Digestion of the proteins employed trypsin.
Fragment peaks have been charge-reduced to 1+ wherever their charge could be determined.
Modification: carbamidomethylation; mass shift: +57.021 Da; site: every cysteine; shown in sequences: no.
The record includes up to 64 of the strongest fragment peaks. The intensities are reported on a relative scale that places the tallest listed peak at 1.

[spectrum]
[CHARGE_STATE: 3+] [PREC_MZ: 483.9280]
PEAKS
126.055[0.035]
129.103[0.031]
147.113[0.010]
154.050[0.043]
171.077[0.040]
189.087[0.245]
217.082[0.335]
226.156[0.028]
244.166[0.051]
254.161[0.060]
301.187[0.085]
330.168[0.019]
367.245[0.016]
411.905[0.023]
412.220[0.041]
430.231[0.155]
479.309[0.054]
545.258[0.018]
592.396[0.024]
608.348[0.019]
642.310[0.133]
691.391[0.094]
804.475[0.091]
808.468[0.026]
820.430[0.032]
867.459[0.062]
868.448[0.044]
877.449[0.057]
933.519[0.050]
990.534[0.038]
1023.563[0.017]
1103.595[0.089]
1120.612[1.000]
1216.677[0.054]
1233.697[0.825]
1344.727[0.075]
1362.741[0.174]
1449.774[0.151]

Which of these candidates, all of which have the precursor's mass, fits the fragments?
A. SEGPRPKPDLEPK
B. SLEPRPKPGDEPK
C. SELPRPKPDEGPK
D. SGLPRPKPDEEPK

Answer: C (SELPRPKPDEGPK). Ion types: b and y; matched: 5 for A, 10 for B, 14 for C and 4 for D.

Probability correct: 99%
Fragment ions:
m/z 147.113: y1
m/z 244.166: y2
m/z 301.187: y3
m/z 430.231: y4
m/z 545.258: y5
m/z 642.310: y6
m/z 867.459: y8
m/z 1023.563: y9
m/z 1120.612: y10
m/z 1233.697: y11
m/z 411.905: y11^3
m/z 1362.741: y12
m/z 217.082: b2
m/z 330.168: b3
m/z 808.468: b7
m/z 129.103: y1-H2O
m/z 226.156: y2-H2O
m/z 412.220: y4-H2O
m/z 1103.595: y10-NH3
m/z 1216.677: y11-NH3
m/z 608.348: y11-H2O^2
m/z 1344.727: y12-H2O
m/z 189.087: a2
m/z 1449.774: p
m/z 254.161: int(PR)
m/z 367.245: int(LPR)
m/z 479.309: int(PRPK)
m/z 691.391: int(PRPKPD)